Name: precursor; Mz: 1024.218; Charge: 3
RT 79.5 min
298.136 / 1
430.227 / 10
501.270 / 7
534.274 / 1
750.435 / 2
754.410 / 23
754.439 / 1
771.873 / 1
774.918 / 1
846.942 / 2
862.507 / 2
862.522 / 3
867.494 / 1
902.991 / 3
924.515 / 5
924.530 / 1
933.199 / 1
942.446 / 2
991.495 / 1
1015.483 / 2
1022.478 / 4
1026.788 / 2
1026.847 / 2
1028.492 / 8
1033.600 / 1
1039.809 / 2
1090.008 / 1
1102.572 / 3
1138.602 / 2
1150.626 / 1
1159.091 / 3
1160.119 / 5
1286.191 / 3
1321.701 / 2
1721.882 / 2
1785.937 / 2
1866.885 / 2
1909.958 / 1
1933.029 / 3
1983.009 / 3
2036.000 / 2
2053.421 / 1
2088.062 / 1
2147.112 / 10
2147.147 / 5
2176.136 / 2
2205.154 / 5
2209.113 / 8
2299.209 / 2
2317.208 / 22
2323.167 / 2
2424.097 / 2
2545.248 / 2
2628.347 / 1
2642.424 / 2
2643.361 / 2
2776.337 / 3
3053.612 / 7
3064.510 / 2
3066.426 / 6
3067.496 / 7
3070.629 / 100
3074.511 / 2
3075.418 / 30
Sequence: TLLHQGVIPEPTYGGQLQDVGIPGVAPEGK
Certainty: 90%
PTMs: none
Calculated mass: 3069.6135 Da
Intensity explained: 59%
Identified fragments:
y4: 430.227
y5: 501.270
y8: 754.410
b8: 862.522
y9: 867.494
b17²⁺: 902.991
y10: 924.515
b21²⁺: 1102.572
y12: 1138.602
b22²⁺: 1159.091
b18: 1933.029
y20: 1983.009
b20: 2147.112
y22: 2209.113
b22-H2O: 2299.209
b22: 2317.208
prec: 3070.629

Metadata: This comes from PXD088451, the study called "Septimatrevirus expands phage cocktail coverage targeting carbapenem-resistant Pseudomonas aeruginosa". The enzyme used for digestion was trypsin. What were the spectra measured on? timsTOF HT.